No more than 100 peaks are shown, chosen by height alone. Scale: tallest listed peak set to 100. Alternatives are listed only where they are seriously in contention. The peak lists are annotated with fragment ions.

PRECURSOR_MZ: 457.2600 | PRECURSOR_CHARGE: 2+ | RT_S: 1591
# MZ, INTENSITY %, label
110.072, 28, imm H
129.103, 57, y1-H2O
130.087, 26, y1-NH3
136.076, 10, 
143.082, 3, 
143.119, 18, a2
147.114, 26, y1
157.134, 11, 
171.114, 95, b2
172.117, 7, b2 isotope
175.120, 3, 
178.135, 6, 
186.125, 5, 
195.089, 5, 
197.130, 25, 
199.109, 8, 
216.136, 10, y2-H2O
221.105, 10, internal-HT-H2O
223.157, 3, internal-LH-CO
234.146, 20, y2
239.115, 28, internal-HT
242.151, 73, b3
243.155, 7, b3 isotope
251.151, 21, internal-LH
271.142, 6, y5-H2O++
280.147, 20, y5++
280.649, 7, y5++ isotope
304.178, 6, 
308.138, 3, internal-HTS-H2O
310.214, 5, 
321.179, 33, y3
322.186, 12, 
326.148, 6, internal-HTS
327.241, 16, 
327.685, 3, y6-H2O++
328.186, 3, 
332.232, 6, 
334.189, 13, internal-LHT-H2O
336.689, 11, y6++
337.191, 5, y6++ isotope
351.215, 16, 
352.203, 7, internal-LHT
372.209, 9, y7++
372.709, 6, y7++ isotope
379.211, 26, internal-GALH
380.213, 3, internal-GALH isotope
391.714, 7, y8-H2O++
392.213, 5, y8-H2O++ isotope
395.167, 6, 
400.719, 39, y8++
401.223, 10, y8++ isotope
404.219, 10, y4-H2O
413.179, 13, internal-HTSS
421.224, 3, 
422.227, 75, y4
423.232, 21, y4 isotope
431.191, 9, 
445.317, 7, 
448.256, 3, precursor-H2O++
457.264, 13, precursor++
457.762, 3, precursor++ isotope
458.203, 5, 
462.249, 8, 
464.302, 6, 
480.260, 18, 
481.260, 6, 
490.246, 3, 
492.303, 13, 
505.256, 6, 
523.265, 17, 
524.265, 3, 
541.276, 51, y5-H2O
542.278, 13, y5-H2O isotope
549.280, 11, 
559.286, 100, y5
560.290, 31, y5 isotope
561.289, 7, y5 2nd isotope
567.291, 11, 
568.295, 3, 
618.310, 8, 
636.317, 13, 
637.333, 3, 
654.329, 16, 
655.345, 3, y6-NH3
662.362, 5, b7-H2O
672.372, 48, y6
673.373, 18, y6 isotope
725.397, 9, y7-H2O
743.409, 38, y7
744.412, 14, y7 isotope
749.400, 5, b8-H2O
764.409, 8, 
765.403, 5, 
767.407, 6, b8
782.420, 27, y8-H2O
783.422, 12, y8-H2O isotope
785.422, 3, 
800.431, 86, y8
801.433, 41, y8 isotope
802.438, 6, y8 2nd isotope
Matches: {"LGALHTSSK": 0.99}
Mods: none | Chemical formula: C39H68N12O13 | Calculated mass: 912.5029 Da | Mass error: +2.8 ppm | Protein: Spindle assembly abnormal protein 6 homolog (SASS6, Q6UVJ0) | Protein positions: 630-638 | Species: Homo sapiens | Order taken from the database: none

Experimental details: Sample: Homo sapiens. The technique used to fragment the peptides was HCD.